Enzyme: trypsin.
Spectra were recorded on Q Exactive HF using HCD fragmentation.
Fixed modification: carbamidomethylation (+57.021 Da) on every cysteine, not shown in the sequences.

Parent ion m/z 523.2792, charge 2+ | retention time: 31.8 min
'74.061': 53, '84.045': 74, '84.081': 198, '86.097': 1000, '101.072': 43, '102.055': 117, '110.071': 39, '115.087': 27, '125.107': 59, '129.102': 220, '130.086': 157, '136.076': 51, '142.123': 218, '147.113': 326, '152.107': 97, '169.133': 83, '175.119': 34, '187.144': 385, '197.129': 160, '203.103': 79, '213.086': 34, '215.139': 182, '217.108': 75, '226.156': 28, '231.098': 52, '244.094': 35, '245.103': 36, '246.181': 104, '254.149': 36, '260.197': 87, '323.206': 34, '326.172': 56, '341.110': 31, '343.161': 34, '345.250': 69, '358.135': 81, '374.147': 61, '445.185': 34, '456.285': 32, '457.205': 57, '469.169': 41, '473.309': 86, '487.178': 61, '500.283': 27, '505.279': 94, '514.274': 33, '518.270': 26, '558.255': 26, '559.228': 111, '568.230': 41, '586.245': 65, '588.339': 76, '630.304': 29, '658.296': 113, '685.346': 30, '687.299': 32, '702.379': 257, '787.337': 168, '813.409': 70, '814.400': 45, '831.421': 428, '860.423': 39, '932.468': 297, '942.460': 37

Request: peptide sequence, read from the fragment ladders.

Neutral mass 1044.544 Da (precursor m/z 523.2792, 2+).

y series, reading in from the C-terminus, initial value water plus a proton (19.018):
y1 147.113: +128.095 = K
y2 246.181: +99.068 = V
y3 345.250: +99.069 = V
y4 473.309: +128.059 = Q
y5 588.339: +115.030 = D
y6 702.379: +114.040 = N
y7 831.421: +129.042 = E
y8 932.468: +101.047 = T
The last y ion falls 113.08 short of MH+, which corresponds to L/I

We match the spectrum to LTENDQVVK, calculated mass 1044.545 Da. The steps do not tell L from I, so the letters chosen there are not shown by the ladders.

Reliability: 99%
Peak annotations: 86.097 -> imm L/I, 831.421 -> y7, 187.144 -> a2, 147.113 -> y1, 932.468 -> y8, 702.379 -> y6, 129.102 -> y1-H2O, 84.081 -> imm K-NH3, 215.139 -> b2, 197.129 -> b2-H2O, 130.086 -> y1-NH3, 102.055 -> imm E, 246.181 -> y2, 473.309 -> y4, 358.135 -> int(NDQ), 203.103 -> int(TE-CO), 588.339 -> y5, 84.045 -> imm E-H2O, 813.409 -> y7-H2O, 345.250 -> y3, 487.178 -> int(ENDQ), 457.205 -> int(NDQV), 326.172 -> b3-H2O, 74.061 -> imm T, 231.098 -> int(TE), 814.400 -> y7-NH3, 101.072 -> imm Q, 244.094 -> int(EN), 213.086 -> int(TE-H2O), 343.161 -> int(DQV), 514.274 -> prec-H2O(2+), 456.285 -> y4-NH3, 685.346 -> y6-NH3